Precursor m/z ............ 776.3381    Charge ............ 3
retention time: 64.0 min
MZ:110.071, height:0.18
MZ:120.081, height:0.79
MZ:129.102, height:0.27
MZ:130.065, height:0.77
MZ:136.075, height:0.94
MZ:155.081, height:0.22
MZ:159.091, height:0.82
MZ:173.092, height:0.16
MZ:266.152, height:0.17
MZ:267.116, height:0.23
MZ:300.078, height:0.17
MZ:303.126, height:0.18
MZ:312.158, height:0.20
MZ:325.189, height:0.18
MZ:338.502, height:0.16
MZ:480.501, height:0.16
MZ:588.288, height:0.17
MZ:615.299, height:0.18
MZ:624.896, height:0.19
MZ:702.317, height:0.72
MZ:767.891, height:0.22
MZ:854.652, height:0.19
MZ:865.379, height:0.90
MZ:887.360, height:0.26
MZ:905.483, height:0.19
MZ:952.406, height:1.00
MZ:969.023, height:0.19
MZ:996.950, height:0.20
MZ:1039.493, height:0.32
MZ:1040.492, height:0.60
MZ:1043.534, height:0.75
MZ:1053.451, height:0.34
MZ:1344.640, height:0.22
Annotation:
702.317  y5+
865.379  y6+
952.406  y7+
1053.451  y8+
887.360  b6+
267.116  a2+
303.126  internal NST
120.081  Imm-F
136.075  Imm-Y
159.091  Imm-W
Possible sequences:
* M(+15.99)FYKDWWNSTSYSNYYR (probable, 90%)
Elemental formula: C109H139N25O31S
Calculated monoisotopic mass: 2325.9790 Da
Mass error: +5.8 ppm
Cleavages seen: 5 of 16
Taxon: Homo sapiens

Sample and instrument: The origin of the sample is Homo sapiens. Sample details: extract: diGly (K-epsilon-GG) ubiquitin remnant enrichment; method: triplex SILAC (light/medium/heavy), basic reversed-phase fractionation, Q Exactive; silac mix: light lenalidomide 1 uM, medium lenalidomide 0.1 uM, heavy DMSO; fraction: 1. The enzyme used for digestion was trypsin. Fragmentation | HCD.